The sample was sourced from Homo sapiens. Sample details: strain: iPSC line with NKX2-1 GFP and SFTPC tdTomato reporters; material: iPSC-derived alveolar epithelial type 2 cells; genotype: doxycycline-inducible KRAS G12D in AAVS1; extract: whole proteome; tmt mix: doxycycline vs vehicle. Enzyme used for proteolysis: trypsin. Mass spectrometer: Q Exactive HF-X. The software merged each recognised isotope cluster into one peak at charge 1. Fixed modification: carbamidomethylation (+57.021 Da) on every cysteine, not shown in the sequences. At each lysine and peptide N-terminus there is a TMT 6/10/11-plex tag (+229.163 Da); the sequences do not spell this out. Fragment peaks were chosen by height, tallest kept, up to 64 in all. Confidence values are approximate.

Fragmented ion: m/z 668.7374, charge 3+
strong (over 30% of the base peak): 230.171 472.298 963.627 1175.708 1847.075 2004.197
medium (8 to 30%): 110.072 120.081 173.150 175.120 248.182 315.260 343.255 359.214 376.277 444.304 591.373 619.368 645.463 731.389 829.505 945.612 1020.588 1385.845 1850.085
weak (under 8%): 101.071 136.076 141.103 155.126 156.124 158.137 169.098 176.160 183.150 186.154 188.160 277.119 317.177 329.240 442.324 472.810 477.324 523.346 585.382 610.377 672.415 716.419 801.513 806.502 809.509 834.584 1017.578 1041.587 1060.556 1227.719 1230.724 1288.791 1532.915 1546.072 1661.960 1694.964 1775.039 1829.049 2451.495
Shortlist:
#1 IEFPLPDEKTK [high, 99%]
PTMs: only the fixed ones; Calculated mass: 2003.1912 Da; Bonds covered: 9 of 10; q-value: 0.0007; Protein match: 26S proteasome regulatory subunit 4 (PSMC1, P62191); Organism: Homo sapiens; Neutral mass: 2003.190 Da
Fragment assignments: 120.08 = F immonium | 230.17 = cleaved tag | 277.12 = internal EF | 315.26 = a1 | 343.26 = b1 | 376.28 = y1 | 444.30 = a2 | 472.30 = b2 | 477.32 = y2 | 591.37 = a3 | 619.37 = b3 | 716.42 = b4 | 801.51 = a5 | 829.51 = b5 | 834.58 = y3 | 945.61 = y4-H2O | 963.63 = y4 | 1041.59 = b7 | 1175.71 = y6 | 1288.79 = y7 | 1385.85 = y8 | 1532.92 = y9 | 1661.96 = y10 | 2004.20 = parent